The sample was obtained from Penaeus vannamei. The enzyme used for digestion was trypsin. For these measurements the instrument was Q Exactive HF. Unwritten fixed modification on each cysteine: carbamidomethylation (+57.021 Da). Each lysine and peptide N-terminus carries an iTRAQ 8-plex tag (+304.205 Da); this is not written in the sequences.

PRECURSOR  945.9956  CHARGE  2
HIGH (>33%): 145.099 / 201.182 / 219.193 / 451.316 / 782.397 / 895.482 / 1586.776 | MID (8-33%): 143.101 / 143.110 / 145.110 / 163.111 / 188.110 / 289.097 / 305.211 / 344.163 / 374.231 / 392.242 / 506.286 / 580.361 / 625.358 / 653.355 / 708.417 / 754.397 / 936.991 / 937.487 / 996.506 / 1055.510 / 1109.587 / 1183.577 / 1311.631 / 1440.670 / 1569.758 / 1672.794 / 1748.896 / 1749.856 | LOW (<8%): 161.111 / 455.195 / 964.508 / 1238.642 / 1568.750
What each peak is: y(1) +K at 451.316, y(2) +E at 580.361, y(3) +Q at 708.417, y(5) +CQ at 996.506, y(6) +L at 1109.587, y(7) +E at 1238.642, b(1) +S at 392.242, b(2) +N at 506.286, b(3) +F at 653.355, b(4) +E at 782.397, b(5) +L at 895.482, b(6) +C at 1055.510, b(7) +Q at 1183.577, b(8) +Q at 1311.631, b(9) +E at 1440.670, a(3) at 625.358, a(4) at 754.397, p-H2O++ at 936.991, p-NH3++ at 937.487, internal CQ at 289.097, cleaved tag at 305.211
Best hit: SNFELCQQEK (firm, 99%)
Calculated monoisotopic mass: 1889.9767 Da; Precursor error: -0.0 ppm; Intensity explained: 48%; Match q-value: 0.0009; Source protein: Putative myosin heavy chain, non-muscle-like (C7M84_023302, A0A3R7MQU7); Organism: Penaeus vannamei; Order taken from the database: none